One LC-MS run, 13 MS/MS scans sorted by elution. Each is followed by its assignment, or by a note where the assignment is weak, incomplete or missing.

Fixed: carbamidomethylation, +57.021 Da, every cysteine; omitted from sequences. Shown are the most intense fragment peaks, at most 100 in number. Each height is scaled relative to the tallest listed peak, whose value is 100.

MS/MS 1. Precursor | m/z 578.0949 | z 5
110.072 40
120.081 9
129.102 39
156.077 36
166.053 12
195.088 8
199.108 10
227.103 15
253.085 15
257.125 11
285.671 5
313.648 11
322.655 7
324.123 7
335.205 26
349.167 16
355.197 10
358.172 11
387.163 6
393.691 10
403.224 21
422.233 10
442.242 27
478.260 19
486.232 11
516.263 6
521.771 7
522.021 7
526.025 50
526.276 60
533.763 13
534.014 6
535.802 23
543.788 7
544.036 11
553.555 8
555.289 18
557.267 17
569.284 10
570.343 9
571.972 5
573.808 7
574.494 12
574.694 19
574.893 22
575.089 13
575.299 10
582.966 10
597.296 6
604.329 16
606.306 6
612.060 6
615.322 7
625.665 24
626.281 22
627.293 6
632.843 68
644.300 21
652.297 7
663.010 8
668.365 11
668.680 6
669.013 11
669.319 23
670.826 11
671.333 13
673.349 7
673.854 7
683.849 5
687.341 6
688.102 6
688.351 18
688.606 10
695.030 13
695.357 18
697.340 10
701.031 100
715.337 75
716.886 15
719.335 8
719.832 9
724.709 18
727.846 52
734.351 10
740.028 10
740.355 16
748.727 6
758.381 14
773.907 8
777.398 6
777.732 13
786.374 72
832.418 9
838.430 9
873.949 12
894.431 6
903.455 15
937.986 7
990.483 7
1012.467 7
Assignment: DRDVASAAPEKAENPAGHGSKEVKGKTH
Match confidence: 0.99
Theoretical neutral mass: 2885.4380 Da
Precursor mass error: +0.0 ppm
Share of listed intensity explained: 66%
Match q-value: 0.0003
Residues the ladder does not order: D1-D3, G19-E22, G25-K26
Peak identities:
imm(H)	110.072
y1	156.077
int. GH	195.088
int. PE-CO	199.108
int. PE	227.103
y2	257.125
y5^2	285.671
b6-H2O^2	313.648
b6^2	322.655
y6^2	335.205
b7-H2O^2	349.167
int. PEK	355.197
b7^2	358.172
b3	387.163
b8^2	393.691
y11^3	403.224
y12^3	422.233
y4	442.242
y14^3	478.260
b4	486.232
y10^2	535.802
b5	557.267
parent-H2O^5	574.494
parent-NH3^5	574.694
parent-NH3^5 13C	574.893
parent-NH3^5 13C2	575.089
y17^3	582.966
b12-H2O^2	597.296
y11^2	604.329
b12^2	606.306
y18^3	625.665
y12^2	632.843
b6	644.300
y13^2	668.365
y19^3	668.680
y19^3 13C	669.013
int. PEKAEN	669.319
b13^2	670.826
b13^2 13C	671.333
a7	687.341
y20^3	701.031
b7	715.337
y14^2	716.886
b14-NH3^2	719.335
b14-NH3^2 13C	719.832
y21^3	724.709
b14^2	727.846
b22^3	740.028
a8	758.381
y15^2	773.907
y23^3	777.398
y23^3 13C	777.732
b8	786.374
y16^2	838.430
y17^2	873.949
b10	1012.467

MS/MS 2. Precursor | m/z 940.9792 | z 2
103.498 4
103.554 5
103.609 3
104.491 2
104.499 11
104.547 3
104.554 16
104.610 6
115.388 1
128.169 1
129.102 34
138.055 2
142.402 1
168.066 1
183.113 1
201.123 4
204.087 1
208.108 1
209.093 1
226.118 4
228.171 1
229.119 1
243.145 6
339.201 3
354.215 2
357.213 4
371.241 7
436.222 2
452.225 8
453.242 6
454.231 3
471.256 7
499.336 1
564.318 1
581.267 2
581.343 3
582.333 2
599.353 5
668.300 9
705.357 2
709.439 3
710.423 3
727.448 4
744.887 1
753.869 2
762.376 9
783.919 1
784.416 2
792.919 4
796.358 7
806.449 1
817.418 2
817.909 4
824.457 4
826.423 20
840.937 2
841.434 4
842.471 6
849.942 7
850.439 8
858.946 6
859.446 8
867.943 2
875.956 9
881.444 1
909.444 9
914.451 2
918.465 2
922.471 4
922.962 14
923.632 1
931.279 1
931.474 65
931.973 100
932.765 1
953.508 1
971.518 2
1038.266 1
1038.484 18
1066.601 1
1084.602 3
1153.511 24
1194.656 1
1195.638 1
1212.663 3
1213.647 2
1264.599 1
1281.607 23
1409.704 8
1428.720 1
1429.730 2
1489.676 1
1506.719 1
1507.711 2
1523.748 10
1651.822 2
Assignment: EVKNKKDELQSERNY picked at isotope +1
Match confidence: 0.99
Theoretical neutral mass: 1878.9436 Da
Share of listed intensity explained: 74%
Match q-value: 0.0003
Residues the ladder does not order: none
Peak identities:
a2	201.123
int. VK	228.171
b2	229.119
int. KN	243.145
b3-H2O	339.201
b3	357.213
int. KNK	371.241
y3	452.225
b4-H2O	453.242
b4-NH3	454.231
b4	471.256
int. KNKK	499.336
y4	581.267
b5-H2O	581.343
b5	599.353
y5	668.300
y11^2	705.357
b6-H2O	709.439
b6-NH3	710.423
b6	727.448
y12-NH3^2	753.869
y12^2	762.376
b13-H2O^2	783.919
b13-NH3^2	784.416
b13^2	792.919
y6	796.358
y13-H2O^2	817.418
y13-NH3^2	817.909
b7-H2O	824.457
y13^2	826.423
b14-H2O^2	840.937
b14-NH3^2	841.434
b7	842.471
b14^2	849.942
b14^2 13C	850.439
y14^2	875.956
y7	909.444
parent-H2O^2	931.474
parent-NH3^2	931.973
b8-H2O	953.508
b8	971.518
y8	1038.484
b9-H2O	1066.601
b9	1084.602
y9	1153.511
b10-H2O	1194.656
b10-NH3	1195.638
b10	1212.663
y10	1281.607
y11	1409.704
b12	1428.720
b12 13C	1429.730
y12-NH3	1506.719
y12-NH3 13C	1507.711
y12	1523.748
y13	1651.822

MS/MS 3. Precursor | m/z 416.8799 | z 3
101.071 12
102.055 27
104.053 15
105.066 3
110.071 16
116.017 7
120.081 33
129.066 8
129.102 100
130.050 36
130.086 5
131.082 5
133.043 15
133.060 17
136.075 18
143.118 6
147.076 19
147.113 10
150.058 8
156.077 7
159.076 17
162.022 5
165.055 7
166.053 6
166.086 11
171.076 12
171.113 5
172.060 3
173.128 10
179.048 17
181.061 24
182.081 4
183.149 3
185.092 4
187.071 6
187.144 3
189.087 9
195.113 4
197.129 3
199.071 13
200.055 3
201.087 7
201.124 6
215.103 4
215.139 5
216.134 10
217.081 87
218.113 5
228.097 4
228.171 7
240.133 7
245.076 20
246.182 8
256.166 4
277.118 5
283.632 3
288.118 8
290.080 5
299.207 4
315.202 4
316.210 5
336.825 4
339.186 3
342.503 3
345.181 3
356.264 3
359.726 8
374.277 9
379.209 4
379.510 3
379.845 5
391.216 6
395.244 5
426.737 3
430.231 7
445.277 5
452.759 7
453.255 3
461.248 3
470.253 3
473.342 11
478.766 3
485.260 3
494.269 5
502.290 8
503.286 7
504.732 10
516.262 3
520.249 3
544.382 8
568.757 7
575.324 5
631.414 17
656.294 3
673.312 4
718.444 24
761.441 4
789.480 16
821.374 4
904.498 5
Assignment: SKVDENMKVAQ
Match confidence: 0.90
Theoretical neutral mass: 1247.6180 Da
Precursor mass error: -0.1 ppm
Share of listed intensity explained: 16%
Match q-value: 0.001
Residues the ladder does not order: S1-K2, E5-N6, K8-V9
Peak identities:
imm(Q)	101.071
imm(E)	102.055
imm(M)	104.053
y1-H2O	129.066
y1-NH3	130.050
y1	147.076
y2-NH3	201.087
b2	216.134
y2	218.113
b3	315.202
b4	430.231
y4	445.277
b9^2	516.262
b6	673.312

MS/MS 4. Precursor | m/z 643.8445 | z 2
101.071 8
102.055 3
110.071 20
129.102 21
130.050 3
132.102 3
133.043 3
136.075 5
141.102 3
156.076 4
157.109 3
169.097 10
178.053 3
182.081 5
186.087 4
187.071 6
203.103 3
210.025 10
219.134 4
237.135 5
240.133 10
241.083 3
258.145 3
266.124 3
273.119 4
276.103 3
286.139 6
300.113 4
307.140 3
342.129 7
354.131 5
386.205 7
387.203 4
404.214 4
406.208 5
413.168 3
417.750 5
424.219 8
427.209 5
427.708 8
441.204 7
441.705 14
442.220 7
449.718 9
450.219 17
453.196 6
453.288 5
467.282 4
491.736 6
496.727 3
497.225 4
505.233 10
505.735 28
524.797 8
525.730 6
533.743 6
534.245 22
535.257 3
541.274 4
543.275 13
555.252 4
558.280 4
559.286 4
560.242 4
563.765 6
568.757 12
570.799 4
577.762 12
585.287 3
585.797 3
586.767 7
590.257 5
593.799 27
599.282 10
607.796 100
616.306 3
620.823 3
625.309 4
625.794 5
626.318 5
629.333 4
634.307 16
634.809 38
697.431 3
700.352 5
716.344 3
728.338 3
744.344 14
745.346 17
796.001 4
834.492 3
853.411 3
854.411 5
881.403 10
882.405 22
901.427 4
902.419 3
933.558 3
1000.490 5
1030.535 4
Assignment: KQNKVVHVN[Deamidated]GY
Match confidence: 0.75
Peak identities:
imm(Q)	101.071
imm(H)	110.071
imm(Y)	136.075
y1	182.081
b2-NH3	240.133
y3	354.131
b7^2	417.750
y4	453.196
b8^2	467.282
b9^2	524.797
y5	590.257
b6	697.431
b7	834.492
b8	933.558
y9	1030.535

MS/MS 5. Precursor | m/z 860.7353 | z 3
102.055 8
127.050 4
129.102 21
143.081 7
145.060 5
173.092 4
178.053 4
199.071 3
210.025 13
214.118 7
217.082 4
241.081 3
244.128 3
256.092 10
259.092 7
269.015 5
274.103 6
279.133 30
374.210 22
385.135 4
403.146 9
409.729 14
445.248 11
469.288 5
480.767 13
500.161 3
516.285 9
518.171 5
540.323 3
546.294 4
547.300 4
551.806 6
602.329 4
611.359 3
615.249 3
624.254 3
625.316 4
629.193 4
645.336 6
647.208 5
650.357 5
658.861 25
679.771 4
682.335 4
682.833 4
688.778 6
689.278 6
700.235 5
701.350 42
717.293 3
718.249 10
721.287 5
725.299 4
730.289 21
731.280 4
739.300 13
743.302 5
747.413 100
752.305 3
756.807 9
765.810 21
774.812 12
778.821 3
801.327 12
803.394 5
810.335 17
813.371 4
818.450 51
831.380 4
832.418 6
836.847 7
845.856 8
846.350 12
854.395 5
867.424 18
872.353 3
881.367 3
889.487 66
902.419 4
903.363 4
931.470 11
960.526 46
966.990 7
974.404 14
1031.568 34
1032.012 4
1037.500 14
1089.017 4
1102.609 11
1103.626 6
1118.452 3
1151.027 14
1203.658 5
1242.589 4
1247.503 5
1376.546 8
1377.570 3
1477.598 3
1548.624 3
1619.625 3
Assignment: GSEEDEAKGAGSEETAAAAAPSRKPY picked at isotope +1
Match confidence: 0.99
Theoretical neutral mass: 2578.1783 Da
Share of listed intensity explained: 78%
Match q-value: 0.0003
Residues the ladder does not order: G1-S2, G11-S12, S22-K24, P25-Y26
Peak identities:
imm(E)	102.055
b2-H2O	127.050
int. AA	143.081
b2	145.060
int. TA	173.092
int. SE-H2O	199.071
int. AAA	214.118
int. SE	217.082
int. EE-H2O	241.081
int. TAA	244.128
b3-H2O	256.092
int. EE	259.092
b3	274.103
y2	279.133
y6^2	374.210
b4-H2O	385.135
b4	403.146
y7^2	409.729
y8^2	445.248
int. PSRK	469.288
y9^2	480.767
b5-H2O	500.161
y10^2	516.285
b5	518.171
y4-NH3	546.294
y4-NH3 13C	547.300
y11^2	551.806
y12^2	602.329
b13-H2O^2	615.249
b13^2	624.254
b6	647.208
y5	650.357
b14-H2O^2	679.771
b14^2	688.778
b14^2 13C	689.278
b7-H2O	700.235
b7	718.249
b15-H2O^2	730.289
b15^2	739.300
y6	747.413
b16-H2O^2	765.810
b16^2	774.812
b17-H2O^2	801.327
y16^2	803.394
b17^2	810.335
y7	818.450
b18-H2O^2	836.847
b18^2	845.856
b8	846.350
parent-H2O^3	854.395
y18^2	867.424
b19^2	881.367
y8	889.487
b9	903.363
y19^2	931.470
y9	960.526
y20^2	966.990
b10	974.404
y10	1031.568
y22^2	1089.017
y11	1102.609
b12	1118.452
b24^2	1151.027
y12	1203.658
b13	1247.503
b14	1376.546
b15	1477.598
b16	1548.624

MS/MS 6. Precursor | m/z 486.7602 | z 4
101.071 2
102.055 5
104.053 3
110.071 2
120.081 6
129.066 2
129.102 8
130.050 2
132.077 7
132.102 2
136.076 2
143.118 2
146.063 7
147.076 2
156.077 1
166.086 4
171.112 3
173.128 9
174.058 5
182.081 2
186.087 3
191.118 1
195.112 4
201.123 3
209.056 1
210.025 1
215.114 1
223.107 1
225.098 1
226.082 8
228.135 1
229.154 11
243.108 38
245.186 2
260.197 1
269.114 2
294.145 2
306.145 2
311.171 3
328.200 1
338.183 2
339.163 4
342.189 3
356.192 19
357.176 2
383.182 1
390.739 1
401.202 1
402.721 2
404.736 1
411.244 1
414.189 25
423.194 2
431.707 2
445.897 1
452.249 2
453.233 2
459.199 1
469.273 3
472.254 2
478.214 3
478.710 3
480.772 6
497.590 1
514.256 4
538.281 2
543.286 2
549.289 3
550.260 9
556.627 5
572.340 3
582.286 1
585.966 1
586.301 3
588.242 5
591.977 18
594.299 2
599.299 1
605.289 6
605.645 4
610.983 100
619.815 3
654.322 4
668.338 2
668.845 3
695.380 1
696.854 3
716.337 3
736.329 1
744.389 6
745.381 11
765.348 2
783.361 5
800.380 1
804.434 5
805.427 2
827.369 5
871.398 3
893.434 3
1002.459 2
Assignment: LGQRPGPYDRPIGGR[Dimethyl]GGY
Match confidence: 0.80
Peak identities:
imm(Q)	101.071
imm(Y)	136.076
a2	143.118
b2	171.112
y1	182.081
int. IGG	228.135
int. GQR	342.189
y8^2	402.721
y12^3	445.897
y9-NH3^2	472.254
y9^2	480.772
y10^2	538.281
y15^3	549.289
y16^3	591.977
y6	594.299
y17^3	610.983
y11^2	619.815
y12^2	668.338
y12^2 13C	668.845
y13^2	696.854
y14^2	745.381
y8	804.434

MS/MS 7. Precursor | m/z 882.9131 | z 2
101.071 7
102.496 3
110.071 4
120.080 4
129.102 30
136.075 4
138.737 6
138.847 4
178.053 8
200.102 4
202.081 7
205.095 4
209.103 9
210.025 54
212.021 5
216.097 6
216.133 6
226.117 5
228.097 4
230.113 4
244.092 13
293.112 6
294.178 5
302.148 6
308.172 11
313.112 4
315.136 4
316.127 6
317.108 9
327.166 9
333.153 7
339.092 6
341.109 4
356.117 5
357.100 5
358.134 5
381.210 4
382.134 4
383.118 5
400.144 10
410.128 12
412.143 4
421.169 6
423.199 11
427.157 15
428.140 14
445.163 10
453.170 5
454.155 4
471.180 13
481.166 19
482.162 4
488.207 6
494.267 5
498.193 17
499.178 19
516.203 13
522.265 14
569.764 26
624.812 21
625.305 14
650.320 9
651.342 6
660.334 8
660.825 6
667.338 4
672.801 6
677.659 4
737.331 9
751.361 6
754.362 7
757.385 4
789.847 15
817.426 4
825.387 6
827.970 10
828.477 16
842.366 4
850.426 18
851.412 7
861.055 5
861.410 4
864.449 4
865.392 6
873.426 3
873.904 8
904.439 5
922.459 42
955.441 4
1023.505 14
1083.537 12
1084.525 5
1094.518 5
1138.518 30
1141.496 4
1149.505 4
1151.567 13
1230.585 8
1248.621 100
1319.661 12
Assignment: SNDGAAPGATPASGSAASKF picked at isotope +1
Match confidence: 0.99
Theoretical neutral mass: 1762.8122 Da
Share of listed intensity explained: 43%
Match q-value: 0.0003
Residues the ladder does not order: S1-N2, G4-A5, G8-A9, P11-A12, G14-A17, K19-F20
Peak identities:
imm(F)	120.080
int. GAA	200.102
b2	202.081
int. ASG	216.097
int. APG	226.117
int. GAT	230.113
int. DGA	244.092
y2	294.178
b3	317.108
int. PGAT	327.166
b4-H2O	356.117
b4-NH3	357.100
int. NDGA	358.134
y3	381.210
b5-H2O	427.157
b5-NH3	428.140
b5	445.163
a6	488.207
b6-H2O	498.193
b6-NH3	499.178
b6	516.203
y14^2	624.812
y7-NH3	650.320
y15^2	660.334
y7	667.338
y8	754.362
b10	842.366
parent-NH3^2	873.904
y10-H2O	904.439
y10	922.459
y11	1023.505
y13	1151.567
y14	1248.621
y15	1319.661

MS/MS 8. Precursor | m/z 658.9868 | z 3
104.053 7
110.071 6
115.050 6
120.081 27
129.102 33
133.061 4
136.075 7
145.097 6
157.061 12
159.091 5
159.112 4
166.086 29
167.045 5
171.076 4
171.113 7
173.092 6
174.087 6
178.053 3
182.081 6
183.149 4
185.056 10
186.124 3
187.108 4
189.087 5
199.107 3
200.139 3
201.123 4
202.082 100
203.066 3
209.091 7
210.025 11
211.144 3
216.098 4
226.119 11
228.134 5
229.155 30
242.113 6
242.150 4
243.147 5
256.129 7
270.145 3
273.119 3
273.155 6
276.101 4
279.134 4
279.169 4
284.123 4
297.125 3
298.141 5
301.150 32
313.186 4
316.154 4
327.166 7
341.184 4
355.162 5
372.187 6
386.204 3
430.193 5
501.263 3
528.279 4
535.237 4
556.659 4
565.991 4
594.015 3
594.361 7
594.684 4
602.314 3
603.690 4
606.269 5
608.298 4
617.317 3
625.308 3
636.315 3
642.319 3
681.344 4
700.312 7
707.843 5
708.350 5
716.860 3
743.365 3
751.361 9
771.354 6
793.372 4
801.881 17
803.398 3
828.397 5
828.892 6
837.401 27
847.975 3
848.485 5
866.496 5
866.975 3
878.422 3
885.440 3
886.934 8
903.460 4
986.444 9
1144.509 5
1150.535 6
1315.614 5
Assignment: SNVATSVSNKSQAKMSGMF picked at isotope +1
Match confidence: 0.99
Theoretical neutral mass: 1972.9346 Da
Share of listed intensity explained: 54%
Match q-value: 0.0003
Residues the ladder does not order: S1-N2, S8-K10, S11-Q12, K14-G17
Peak identities:
imm(M)	104.053
imm(F)	120.081
int. AT-CO	145.097
int. SV-CO	159.112
y1	166.086
int. TS-H2O	171.076
int. VA	171.113
int. AT	173.092
a2	174.087
b2-NH3	185.056
int. SV	187.108
int. TS	189.087
int. AK	200.139
b2	202.082
int. SQ	216.098
int. NK	243.147
a3	273.155
int. MSG	276.101
b3-NH3	284.123
y2	297.125
b3	301.150
b4-NH3	355.162
b4	372.187
int. NVAT	386.204
y6	700.312
y13^2	707.843
y13^2 13C	708.350
y14^2	751.361
y7	771.354
y15-NH3^2	793.372
y15^2	801.881
y16-H2O^2	828.397
y16-NH3^2	828.892
y16^2	837.401
y17-NH3^2	878.422
y17^2	886.934
y9	986.444
y12	1315.614

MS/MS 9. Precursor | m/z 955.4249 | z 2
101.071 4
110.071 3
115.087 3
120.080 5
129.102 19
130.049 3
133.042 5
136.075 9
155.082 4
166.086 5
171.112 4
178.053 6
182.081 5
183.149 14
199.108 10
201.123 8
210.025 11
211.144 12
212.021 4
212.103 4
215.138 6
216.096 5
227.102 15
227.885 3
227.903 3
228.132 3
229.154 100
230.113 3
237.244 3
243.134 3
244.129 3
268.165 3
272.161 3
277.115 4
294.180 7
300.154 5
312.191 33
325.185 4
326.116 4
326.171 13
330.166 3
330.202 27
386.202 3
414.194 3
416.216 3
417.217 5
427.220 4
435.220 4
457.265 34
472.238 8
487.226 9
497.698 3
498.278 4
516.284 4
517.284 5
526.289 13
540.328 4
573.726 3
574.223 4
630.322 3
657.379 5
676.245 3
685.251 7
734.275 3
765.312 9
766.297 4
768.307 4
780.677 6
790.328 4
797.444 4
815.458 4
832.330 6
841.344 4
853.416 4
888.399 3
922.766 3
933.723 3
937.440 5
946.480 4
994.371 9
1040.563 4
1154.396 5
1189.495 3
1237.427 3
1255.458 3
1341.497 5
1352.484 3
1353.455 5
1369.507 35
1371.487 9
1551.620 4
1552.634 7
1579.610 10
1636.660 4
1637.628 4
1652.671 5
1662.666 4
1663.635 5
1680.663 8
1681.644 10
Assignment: RASGDYDNDCTNPITPL picked at isotope +1
Match confidence: 0.99
Theoretical neutral mass: 1907.8320 Da
Share of listed intensity explained: 42%
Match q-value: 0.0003
Residues the ladder does not order: R1-D5, Y6-D7, N8-D9, P13-I14, P16-L17
Peak identities:
imm(C(cam))	133.042
imm(Y)	136.075
y2-H2O	211.144
int. ASG	216.096
y2	229.154
y3-H2O	312.191
int. NPI	325.185
y3	330.202
b5	487.226
b9^2	497.698
b12-H2O^2	676.245
b12^2	685.251
b7	765.312
b14^2	790.328
b15-NH3^2	832.330
b9	994.371
b10	1154.396
b11	1255.458
b12-NH3	1352.484
b12	1369.507
b15-H2O	1662.666
b15-NH3	1663.635
b15	1680.663

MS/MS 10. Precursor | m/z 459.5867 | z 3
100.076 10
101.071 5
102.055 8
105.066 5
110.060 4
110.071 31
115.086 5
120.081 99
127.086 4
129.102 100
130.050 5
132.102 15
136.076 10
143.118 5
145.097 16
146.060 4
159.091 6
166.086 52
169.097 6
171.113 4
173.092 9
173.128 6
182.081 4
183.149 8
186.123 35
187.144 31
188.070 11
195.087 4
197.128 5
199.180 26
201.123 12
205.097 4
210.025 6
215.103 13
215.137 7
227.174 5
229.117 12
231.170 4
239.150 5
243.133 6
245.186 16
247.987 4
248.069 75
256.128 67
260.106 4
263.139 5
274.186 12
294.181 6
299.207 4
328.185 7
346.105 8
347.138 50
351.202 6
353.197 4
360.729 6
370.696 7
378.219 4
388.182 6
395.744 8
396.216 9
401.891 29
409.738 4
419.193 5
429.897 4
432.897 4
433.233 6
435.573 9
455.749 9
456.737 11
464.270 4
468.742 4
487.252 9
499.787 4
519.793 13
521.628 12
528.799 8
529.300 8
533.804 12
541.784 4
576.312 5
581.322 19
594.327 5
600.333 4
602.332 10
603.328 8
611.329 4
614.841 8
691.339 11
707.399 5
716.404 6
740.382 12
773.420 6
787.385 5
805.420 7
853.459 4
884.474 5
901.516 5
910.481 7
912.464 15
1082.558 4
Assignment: ATHGRFLEIGKF picked at isotope +1
Match confidence: 0.80
Peak identities:
imm(E)	102.055
imm(H)	110.071
imm(F)	120.081
a2	145.097
y1	166.086
b2	173.092
y2	294.181
int. IGK	299.207
y3	351.202
y10^3	401.891
y11^3	435.573
b8^2	456.737
y9^2	533.804
b10^2	541.784
y10^2	602.332
a8	884.474
b8	912.464
b10	1082.558

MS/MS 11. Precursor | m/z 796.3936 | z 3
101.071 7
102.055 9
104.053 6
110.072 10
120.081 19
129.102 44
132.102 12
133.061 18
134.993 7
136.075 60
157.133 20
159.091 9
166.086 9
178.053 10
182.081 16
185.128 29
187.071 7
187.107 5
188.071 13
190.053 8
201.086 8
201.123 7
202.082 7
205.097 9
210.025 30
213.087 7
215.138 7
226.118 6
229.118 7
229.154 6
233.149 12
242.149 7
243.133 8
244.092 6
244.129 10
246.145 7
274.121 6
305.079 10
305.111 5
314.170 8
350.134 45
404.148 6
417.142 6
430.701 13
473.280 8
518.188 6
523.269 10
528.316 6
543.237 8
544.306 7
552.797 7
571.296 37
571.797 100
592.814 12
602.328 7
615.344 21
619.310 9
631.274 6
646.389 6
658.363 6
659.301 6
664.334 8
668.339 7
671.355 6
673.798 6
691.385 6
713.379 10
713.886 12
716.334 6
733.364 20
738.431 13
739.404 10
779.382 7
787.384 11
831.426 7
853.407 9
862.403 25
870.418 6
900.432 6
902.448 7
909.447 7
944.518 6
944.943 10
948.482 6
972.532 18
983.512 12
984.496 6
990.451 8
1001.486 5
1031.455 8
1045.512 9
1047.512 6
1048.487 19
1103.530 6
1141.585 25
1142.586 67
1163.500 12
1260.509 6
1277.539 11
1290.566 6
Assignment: SNVKVSSEASEDGILEANHVSTL picked at isotope +1
Match confidence: 0.85
Theoretical neutral mass: 2385.1660 Da
Share of listed intensity explained: 11%
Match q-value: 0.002
Residues the ladder does not order: S1-N2, V3-V5, S7-E8, S10-G13, E16-S21
Peak identities:
imm(E)	102.055
imm(H)	110.072
y1	132.102
b2	202.082
y2-H2O	215.138
y2	233.149
b5	528.316
b6	615.344
b8	831.426
y8-NH3	853.407
y8	870.418
b9	902.448
y9	983.512
b13	1290.566

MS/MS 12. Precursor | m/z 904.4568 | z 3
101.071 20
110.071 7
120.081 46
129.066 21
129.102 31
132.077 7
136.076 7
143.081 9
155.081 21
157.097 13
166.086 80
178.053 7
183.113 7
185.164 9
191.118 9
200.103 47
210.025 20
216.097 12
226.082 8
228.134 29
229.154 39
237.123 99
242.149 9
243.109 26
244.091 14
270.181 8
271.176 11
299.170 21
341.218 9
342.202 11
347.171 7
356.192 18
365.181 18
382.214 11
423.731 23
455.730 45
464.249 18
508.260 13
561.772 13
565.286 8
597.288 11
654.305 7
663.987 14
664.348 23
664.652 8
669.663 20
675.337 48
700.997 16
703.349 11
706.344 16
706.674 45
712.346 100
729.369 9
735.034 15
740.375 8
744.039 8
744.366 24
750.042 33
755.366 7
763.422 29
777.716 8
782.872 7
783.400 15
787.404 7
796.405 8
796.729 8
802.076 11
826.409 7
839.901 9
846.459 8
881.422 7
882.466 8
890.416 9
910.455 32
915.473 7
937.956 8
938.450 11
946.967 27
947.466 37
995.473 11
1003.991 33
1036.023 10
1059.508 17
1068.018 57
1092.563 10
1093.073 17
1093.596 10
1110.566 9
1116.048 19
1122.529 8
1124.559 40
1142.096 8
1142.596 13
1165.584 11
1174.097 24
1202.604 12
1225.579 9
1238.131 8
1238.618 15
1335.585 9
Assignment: GAKNHGVVM[Oxidation]PDANKENTLNQLVGAAF
Match confidence: 0.99
Theoretical neutral mass: 2710.3497 Da
Precursor mass error: -0.4 ppm
Share of listed intensity explained: 61%
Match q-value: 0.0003
Residues the ladder does not order: G1-A2, K3-H5, P10-D11, K14-E15
Peak identities:
a2	101.071
imm(H)	110.071
b3-H2O^2	120.081
b2	129.066
int. GV-CO	129.102
int. AA	143.081
int. GV	157.097
y1	166.086
int. GAA	200.103
int. NT	216.097
int. EN-H2O	226.082
int. LN	228.134
y2	237.123
int. QL	242.149
int. NQ	243.109
int. EN	244.091
int. LVG	270.181
int. VGAA	299.170
int. QLV	341.218
y4-H2O	347.171
int. LNQ	356.192
y4	365.181
b8^2	382.214
b9^2	455.730
y5	464.249
b5	508.260
b11^2	561.772
b6	565.286
b12^2	597.288
b13^2	654.305
b7	664.348
b8	763.422
b15^2	782.872
b16^2	839.901
b9-CH4SO	846.459
b17-H2O^2	881.422
a9	882.466
b17^2	890.416
b9	910.455
b18-H2O^2	937.956
b18-NH3^2	938.450
b18^2	946.967
b18^2 13C	947.466
b19-NH3^2	995.473
b19^2	1003.991
b20-NH3^2	1059.508
b20^2	1068.018
b21-NH3^2	1116.048
b11	1122.529
b21^2	1124.559
b22-NH3^2	1165.584
b22^2	1174.097
b23^2	1202.604
b24^2	1238.131

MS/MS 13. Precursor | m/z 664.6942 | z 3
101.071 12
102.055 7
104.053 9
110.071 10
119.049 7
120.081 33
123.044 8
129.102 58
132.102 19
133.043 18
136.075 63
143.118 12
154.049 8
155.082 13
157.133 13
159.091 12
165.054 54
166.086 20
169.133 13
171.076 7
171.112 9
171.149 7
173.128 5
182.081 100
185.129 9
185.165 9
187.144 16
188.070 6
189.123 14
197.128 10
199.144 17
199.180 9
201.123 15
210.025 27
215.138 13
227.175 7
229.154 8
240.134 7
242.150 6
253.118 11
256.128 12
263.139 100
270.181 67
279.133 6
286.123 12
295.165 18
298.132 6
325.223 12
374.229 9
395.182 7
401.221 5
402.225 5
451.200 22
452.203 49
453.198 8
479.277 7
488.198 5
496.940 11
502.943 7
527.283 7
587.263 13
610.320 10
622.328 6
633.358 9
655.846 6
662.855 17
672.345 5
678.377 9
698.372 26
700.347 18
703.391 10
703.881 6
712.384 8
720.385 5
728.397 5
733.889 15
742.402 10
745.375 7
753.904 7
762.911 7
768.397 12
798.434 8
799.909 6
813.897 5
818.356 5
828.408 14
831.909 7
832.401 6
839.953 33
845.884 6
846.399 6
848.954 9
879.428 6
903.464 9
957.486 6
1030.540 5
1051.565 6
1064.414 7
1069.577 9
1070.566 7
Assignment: KDEDVLQKLPVGTTATLY picked at isotope +1
Match confidence: 0.99
Theoretical neutral mass: 1990.0623 Da
Share of listed intensity explained: 25%
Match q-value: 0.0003
Residues the ladder does not order: K1-D4, K8-L9, P10-V11, G12-T13
Peak identities:
imm(Q)	101.071
imm(E)	102.055
imm(Y)	136.075
y1	182.081
y2	295.165
b4	488.198
int. PVGTTA	527.283
b5	587.263
b11^2	633.358
b6	700.347
b13-H2O^2	703.391
b13-NH3^2	703.881
b13^2	712.384
b14-H2O^2	753.904
b14^2	762.911
b15^2	798.434
b7	828.408
b16-H2O^2	839.953
b16^2	848.954
b9-H2O	1051.565
b9	1069.577

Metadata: The sample was taken from Homo sapiens. Recorded for this sample: material: prefrontal cortex, sarkosyl-insoluble filament extract; clinical group: FTLD-TDP type C; extract: sarkosyl-insoluble, chymotrypsin digest; fraction: 1. The digesting enzyme was chymotrypsin. MS instrument: Q Exactive Plus | fragmentation: HCD.